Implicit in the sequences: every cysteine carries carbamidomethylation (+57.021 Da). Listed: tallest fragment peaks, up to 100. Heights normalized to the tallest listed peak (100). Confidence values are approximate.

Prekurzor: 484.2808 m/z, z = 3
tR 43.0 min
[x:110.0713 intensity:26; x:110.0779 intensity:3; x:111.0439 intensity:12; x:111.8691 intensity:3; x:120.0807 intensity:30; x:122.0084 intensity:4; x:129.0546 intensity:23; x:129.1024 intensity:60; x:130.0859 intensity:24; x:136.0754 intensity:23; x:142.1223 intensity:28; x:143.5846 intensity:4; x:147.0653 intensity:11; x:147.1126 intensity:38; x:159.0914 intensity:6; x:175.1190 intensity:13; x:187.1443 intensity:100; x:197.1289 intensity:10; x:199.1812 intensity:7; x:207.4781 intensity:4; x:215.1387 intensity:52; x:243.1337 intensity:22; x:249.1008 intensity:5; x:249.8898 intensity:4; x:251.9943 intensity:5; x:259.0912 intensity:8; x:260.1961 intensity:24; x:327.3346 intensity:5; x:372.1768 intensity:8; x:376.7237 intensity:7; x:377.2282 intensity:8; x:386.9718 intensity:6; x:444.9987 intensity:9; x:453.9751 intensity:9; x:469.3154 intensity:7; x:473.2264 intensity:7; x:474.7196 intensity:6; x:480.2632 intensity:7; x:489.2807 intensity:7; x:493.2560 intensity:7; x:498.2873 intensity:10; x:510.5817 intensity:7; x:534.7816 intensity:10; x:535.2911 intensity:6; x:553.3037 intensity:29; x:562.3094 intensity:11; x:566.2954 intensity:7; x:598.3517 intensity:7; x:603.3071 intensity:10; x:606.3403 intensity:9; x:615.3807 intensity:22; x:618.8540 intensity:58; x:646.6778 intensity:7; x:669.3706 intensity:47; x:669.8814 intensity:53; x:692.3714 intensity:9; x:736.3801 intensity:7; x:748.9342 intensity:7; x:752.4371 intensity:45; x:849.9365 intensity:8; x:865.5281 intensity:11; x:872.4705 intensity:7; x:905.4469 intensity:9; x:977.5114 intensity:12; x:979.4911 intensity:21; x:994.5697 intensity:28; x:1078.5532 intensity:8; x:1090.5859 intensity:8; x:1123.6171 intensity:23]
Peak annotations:
- 147.1126: y1 +K
- 260.1961: y2 +L
- 615.3807: y5 +QQV
- 752.4371: y6 +H
- 376.7237: y6 2+
- 865.5281: y7 +L
- 994.5697: y8 +E
- 1123.6171: y9 +E
- 562.3094: y9 2+
- 618.8540: y10 2+ +L
- 669.3706: y11 2+ +T
- 215.1387: b2 +IT
- 129.1024: y1-H2O
- 130.0859: y1-NH3
- 469.3154: y4-H2O
- 598.3517: y5-NH3
- 489.2807: y8-NH3 2+
- 553.3037: y9-H2O 2+
- 197.1289: b2-H2O
- 187.1443: a2
- 243.1337: int LE
- 259.0912: int EE
- 372.1768: int LEE
- 473.2264: int TLEE
- 110.0713: H immonium
Best match: ITLEELHQQVLK (near certain)
Mods: none
Chemical formula: C65H111N17O20
Monoisotopic mass: 1449.8191 Da
Mass error: +1.0 ppm
Intensity explained: 60%
Backbone bonds with an ion: 9 of 11
Species: Homo sapiens
Observed mass: 1449.821 Da
Residues the ladder does not order: Q8-V10

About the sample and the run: Taxonomy: Homo sapiens. Fragment ions were generated by HCD.